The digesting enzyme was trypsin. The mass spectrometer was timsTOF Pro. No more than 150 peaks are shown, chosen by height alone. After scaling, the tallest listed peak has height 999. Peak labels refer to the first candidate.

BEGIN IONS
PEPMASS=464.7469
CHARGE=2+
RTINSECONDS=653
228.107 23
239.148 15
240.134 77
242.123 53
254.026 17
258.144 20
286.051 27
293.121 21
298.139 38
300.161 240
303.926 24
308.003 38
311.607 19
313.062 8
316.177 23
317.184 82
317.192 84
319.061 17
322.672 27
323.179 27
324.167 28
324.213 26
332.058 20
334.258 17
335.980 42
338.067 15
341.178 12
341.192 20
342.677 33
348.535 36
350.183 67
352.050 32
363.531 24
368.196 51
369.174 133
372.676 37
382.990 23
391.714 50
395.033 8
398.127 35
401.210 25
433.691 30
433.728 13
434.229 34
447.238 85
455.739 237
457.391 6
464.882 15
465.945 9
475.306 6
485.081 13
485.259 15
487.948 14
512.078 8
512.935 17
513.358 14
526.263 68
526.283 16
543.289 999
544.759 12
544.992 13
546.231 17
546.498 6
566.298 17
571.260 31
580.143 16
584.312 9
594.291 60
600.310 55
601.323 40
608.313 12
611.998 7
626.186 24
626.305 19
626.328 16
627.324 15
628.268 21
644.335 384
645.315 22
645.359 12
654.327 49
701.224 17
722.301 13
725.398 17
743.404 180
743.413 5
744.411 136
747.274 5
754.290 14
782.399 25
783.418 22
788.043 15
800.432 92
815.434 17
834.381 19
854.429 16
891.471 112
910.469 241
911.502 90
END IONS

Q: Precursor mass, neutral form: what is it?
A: The m/z less the proton mass (1.00728), all multiplied by 2, is 927.479 Da.

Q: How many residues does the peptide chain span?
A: 9 residues long.

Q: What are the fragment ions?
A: [(317.192, "y3"), (543.289, "y5"), (644.335, "y6"), (322.672, "y6²⁺"), (743.404, "y7"), (800.432, "y8"), (300.161, "y3-NH3"), (526.263, "y5-NH3"), (626.328, "y6-H2O"), (725.398, "y7-H2O"), (391.714, "y8-H2O²⁺"), (368.196, "b4-H2O"), (369.174, "b4-NH3"), (594.291, "b6-H2O"), (455.739, "precursor-H2O²⁺"), (240.134, "int. GVT-H2O"), (258.144, "int. GVT"), (298.139, "int. PEA"), (744.411, "y7 iso1")]

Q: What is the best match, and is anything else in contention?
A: QGVTPEAAR
Confidence: 99%
Lower-ranked matches: -

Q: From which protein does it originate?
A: MaeB, NADP-dependent malic enzyme (maeB, Q57DB2), residues 531 to 539.